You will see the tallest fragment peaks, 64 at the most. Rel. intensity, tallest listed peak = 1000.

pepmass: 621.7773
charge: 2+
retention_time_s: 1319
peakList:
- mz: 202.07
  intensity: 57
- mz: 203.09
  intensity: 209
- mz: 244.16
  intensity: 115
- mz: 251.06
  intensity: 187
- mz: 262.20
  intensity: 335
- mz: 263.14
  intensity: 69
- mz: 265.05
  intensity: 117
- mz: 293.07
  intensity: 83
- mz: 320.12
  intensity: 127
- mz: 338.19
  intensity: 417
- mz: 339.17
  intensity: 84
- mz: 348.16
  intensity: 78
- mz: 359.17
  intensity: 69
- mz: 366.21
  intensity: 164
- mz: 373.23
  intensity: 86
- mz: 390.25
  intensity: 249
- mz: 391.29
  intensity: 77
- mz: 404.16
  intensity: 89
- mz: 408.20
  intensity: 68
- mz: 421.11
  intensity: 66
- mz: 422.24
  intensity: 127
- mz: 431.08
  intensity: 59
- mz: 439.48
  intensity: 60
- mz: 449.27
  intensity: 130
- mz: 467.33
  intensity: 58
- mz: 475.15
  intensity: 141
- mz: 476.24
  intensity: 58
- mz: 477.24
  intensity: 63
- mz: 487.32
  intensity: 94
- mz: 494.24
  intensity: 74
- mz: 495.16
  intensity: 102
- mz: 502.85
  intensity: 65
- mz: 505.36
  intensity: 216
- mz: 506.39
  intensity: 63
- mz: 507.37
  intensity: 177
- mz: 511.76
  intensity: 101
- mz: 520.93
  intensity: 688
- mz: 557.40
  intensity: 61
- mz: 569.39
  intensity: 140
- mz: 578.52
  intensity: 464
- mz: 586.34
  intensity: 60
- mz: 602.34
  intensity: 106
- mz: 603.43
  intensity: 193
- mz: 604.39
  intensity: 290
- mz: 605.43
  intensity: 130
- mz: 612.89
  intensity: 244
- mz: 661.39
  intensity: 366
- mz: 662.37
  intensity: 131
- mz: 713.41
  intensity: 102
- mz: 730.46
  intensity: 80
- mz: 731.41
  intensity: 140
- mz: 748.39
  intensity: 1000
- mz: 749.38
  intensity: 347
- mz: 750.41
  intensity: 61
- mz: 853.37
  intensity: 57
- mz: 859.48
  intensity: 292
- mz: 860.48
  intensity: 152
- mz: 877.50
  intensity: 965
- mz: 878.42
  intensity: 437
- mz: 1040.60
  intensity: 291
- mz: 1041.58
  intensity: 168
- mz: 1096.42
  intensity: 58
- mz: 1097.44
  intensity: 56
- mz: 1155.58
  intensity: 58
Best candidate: SN(+0.98)YESGVDKDK
Conf.: 98%
Other contenders: -
Calculated mass: 1241.5412 Da | Precursor error: -0.9 ppm | Measured neutral mass: 1241.540 Da
Matched peaks:
* 262.20 = y2
* 390.25 = y3
* 505.36 = y4
* 604.39 = y5
* 661.39 = y6
* 748.39 = y7
* 877.50 = y8
* 439.48 = y8^2
* 1040.60 = y9
* 520.93 = y9^2
* 1155.58 = y10
* 578.52 = y10^2
* 203.09 = b2
* 366.21 = b3
* 495.16 = b4
* 853.37 = b8
* 1096.42 = b10
* 244.16 = y2-18
* 373.23 = y3-17
* 487.32 = y4-18
* 586.34 = y5-18
* 730.46 = y7-18
* 731.41 = y7-17
* 859.48 = y8-18
* 348.16 = b3-18
* 477.24 = b4-18
* 338.19 = a3
* 467.33 = a4
* 612.89 = precursor-18^2
* 391.29 = y3+i
* 506.39 = y4+i
* 605.43 = y5+i
* 662.37 = y6+i
* 749.38 = y7+i
* 878.42 = y8+i
* 1041.58 = y9+i

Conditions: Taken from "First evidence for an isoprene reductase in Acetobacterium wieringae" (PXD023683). Recorded for this sample: organism: enrichment culture (Acetobacterium wieringae and Comamonas sp.); material: cells; medium: H2/bicarbonate minimal medium; treatment: isoprene; time: 10 days. enzyme=trypsin. Precursors were fragmented using HCD; instrument: Orbitrap Fusion Lumos. Fragments were measured at unit resolution, so match them within 0.5 m/z.